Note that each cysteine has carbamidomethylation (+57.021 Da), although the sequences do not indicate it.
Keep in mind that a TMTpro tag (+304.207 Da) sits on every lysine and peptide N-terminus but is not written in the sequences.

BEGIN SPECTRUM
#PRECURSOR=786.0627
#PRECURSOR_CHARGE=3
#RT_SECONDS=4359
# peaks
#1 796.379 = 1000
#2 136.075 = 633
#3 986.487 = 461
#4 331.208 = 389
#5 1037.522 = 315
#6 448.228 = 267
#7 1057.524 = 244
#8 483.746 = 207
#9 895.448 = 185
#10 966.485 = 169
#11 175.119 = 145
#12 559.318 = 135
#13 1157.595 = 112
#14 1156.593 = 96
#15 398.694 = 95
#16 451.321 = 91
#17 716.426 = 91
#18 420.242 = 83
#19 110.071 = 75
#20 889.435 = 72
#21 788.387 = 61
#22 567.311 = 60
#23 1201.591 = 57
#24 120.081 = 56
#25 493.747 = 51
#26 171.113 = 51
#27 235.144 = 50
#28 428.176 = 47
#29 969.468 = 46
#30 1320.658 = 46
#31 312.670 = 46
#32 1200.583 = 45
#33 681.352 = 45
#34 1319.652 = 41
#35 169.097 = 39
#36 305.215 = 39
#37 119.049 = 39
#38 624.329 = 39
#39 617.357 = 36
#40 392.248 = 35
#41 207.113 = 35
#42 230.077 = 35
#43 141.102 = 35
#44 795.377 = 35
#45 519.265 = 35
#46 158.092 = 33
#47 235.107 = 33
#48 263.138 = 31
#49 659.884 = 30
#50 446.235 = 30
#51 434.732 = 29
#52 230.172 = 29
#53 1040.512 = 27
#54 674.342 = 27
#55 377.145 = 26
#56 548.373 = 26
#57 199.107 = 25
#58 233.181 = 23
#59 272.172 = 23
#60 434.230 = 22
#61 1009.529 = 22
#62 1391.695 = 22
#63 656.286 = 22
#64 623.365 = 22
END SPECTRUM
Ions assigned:
120.081,imm(F)
136.075,imm(Y)
141.102,int(AP-CO)
158.092,y1-NH3
169.097,int(AP)
171.113,int(VA)
175.119,y1
199.107,int(PT)
207.113,int(AY-CO)
230.077,int(ND)
235.107,int(AY)
235.144,int(YV-CO)
263.138,int(YV)
305.215,whole tag
331.208,y3
377.145,int(FGGD)
392.248,a1
420.242,b1
428.176,int(PTND)
446.235,y4
493.747,y9²⁺
559.318,y5
567.311,b2
624.329,b3
656.286,int(PTNDLN[+0.9840])
674.342,y6
681.352,b4
788.387,y7
796.379,b5
889.435,y8
895.448,b6
966.485,b7
969.468,y9-NH3
986.487,y9
1009.529,a8
1037.522,b8
1057.524,y10
1156.593,y11
1157.595,y11+i
1200.583,b9
1201.591,b9+i
1319.652,y12
1320.658,y12+i
Proposed peptides: {"DFGGDVAAYVAPTNDLN[+0.9840]GVR": "99%"}
Formula: C97[13C]7H159N25[15N]2O35
Calculated monoisotopic mass: 2355.1667 Da
Precursor mass error: -0.2 ppm
Intensity explained: 80%
Cleavages seen: 18 of 19
Protein: Clustered mitochondria protein homolog (CLUH, O75153)
Taxon: Homo sapiens
Precursor neutral mass: 2355.166 Da

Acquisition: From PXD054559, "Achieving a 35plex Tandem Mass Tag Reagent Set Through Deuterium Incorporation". Organism: Homo sapiens. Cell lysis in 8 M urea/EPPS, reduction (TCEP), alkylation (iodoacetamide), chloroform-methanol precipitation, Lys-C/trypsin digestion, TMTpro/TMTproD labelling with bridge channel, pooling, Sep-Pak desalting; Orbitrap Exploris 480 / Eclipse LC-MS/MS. The digestion used trypsin. Fragmentation by HCD.